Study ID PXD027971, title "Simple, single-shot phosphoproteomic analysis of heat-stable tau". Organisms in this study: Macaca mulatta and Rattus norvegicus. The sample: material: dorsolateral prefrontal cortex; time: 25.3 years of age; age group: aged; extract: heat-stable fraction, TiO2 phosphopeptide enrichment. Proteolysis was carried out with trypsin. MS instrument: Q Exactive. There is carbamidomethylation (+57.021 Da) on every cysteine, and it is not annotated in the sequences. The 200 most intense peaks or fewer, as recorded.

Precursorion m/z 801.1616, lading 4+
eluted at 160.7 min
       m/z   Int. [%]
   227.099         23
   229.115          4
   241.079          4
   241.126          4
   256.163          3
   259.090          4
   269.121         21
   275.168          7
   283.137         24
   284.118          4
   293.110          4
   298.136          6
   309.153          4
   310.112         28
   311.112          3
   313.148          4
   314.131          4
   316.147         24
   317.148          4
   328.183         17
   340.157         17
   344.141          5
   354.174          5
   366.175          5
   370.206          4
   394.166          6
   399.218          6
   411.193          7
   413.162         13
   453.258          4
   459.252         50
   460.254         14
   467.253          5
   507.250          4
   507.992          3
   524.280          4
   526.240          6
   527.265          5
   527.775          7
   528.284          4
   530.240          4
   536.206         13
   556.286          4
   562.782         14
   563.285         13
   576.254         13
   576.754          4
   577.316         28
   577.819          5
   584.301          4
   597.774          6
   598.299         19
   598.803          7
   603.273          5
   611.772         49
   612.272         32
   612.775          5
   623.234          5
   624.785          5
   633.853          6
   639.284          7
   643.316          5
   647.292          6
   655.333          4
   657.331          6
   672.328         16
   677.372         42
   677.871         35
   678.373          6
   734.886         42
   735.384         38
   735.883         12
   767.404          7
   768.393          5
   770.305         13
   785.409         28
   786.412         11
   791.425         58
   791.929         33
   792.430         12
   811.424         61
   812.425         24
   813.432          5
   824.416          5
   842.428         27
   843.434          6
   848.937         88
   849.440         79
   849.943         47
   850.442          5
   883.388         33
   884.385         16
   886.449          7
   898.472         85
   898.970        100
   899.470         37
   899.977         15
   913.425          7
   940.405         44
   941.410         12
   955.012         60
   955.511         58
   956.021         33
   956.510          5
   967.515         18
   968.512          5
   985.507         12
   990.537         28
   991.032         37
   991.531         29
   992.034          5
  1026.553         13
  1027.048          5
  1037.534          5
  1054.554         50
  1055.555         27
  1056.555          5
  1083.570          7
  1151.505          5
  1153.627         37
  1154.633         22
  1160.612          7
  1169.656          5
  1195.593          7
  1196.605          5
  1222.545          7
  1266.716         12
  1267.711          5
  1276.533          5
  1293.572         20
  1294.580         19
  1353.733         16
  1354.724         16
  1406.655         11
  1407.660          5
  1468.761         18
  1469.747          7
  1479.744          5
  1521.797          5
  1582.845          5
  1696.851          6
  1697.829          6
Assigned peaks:
275.17 y_3
459.25 y_5
811.42 y_9
967.52 y_10
1054.55 y_11
527.78 y_11^2+
1153.63 y_12
577.32 y_12^2+
1266.72 y_13
633.85 y_13^2+
1353.73 y_14
677.37 y_14^2+
1468.76 y_15
734.89 y_15^2+
791.43 y_16^2+
848.94 y_17^2+
898.47 y_18^2+
955.01 y_19^2+
990.54 y_20^2+
310.11 b_2
536.21 b_4
623.23 b_5
770.31 b_6
883.39 b_7
940.41 b_8
1151.51 b_10
576.25 b_10^2+
1222.55 b_11
611.77 b_11^2+
1293.57 b_12
647.29 b_12^2+
1406.66 b_13
1037.53 y_11-17
672.33 b_6-98
785.41 b_7-98
842.43 b_8-98
527.27 b_10-98^2+
562.78 b_11-98^2+
1195.59 b_12-98
598.30 b_12-98^2+
227.10 int PE
229.12 int DL
256.16 int AAL
269.12 int GPN
283.14 int PNA
298.14 int LDS-18
313.15 int PSGA
314.13 int PES
316.15 int LDS
328.18 int LVD
340.16 int GPNA
344.14 int DLD
354.17 int PNAA
370.21 int NAAL
399.22 int ALVD
467.25 int PNAAL
311.11 b_2 isotope
317.15 int LDS isotope
460.25 y_5 isotope
563.29 b_11-98^2+ isotope
576.75 b_10^2+ isotope
577.82 y_12^2+ isotope
598.80 b_12-98^2+ isotope
612.27 b_11^2+ isotope
612.78 b_11^2+ 2nd isotope
677.87 y_14^2+ isotope
678.37 y_14^2+ 2nd isotope
735.38 y_15^2+ isotope
735.88 y_15^2+ 2nd isotope
786.41 b_7-98 isotope
791.93 y_16^2+ isotope
792.43 y_16^2+ 2nd isotope
812.43 y_9 isotope
813.43 y_9 2nd isotope
843.43 b_8-98 isotope
849.44 y_17^2+ isotope
849.94 y_17^2+ 2nd isotope
850.44 y_17^2+ 3rd isotope
884.39 b_7 isotope
898.97 y_18^2+ isotope
899.47 y_18^2+ 2nd isotope
899.98 y_18^2+ 3rd isotope
941.41 b_8 isotope
955.51 y_19^2+ isotope
956.02 y_19^2+ 2nd isotope
968.51 y_10 isotope
991.03 y_20^2+ isotope
991.53 y_20^2+ 2nd isotope
992.03 y_20^2+ 3rd isotope
1055.56 y_11 isotope
1056.56 y_11 2nd isotope
1154.63 y_12 isotope
1196.61 b_12-98 isotope
1267.71 y_13 isotope
1294.58 b_12 isotope
1407.66 b_13 isotope
Possible sequences:
- KT[+79.9663]PESFLGPNAALVDLDSLVSRPGPTPSGAK [98%]
Theoretical neutral mass: 3200.6119 Da; Mass error: +1.7 ppm; Neutral mass: 3200.617 Da